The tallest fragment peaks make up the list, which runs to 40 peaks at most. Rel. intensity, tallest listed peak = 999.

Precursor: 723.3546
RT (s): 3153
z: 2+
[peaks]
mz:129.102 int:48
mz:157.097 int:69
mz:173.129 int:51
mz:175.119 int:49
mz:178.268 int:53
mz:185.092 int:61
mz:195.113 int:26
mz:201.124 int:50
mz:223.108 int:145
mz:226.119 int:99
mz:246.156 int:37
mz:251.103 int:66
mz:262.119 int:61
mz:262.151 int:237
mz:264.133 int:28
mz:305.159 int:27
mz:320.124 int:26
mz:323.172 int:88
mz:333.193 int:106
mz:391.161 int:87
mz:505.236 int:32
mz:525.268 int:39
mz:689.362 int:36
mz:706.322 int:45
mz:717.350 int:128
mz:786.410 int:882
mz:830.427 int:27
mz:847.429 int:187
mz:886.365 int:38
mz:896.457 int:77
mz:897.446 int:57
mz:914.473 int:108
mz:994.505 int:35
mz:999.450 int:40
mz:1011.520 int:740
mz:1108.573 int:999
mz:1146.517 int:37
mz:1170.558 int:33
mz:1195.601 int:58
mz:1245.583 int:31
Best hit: TVVFIDNHDTER
Probability correct: 0.90
Could also be: n/a
Explained intensity: 6%
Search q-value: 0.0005
Observed mass: 1444.695 Da
Order taken from the database: T1-V2, D6-E11
Identified fragments: 173.129 a2, 175.119 y1, 201.124 b2, 886.365 y7, 999.450 y8, 1146.517 y9, 1245.583 y10

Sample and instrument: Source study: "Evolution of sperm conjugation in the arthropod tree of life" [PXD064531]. Sample conditions: organism: Cuerna striata; material: spermatostyles (pooled from several males); extract: SDS-PAGE gel slice, in-gel tryptic digest; fraction: gel slice 2. Proteins were subjected to digestion with trypsin. The peptides were measured on Orbitrap Fusion Lumos.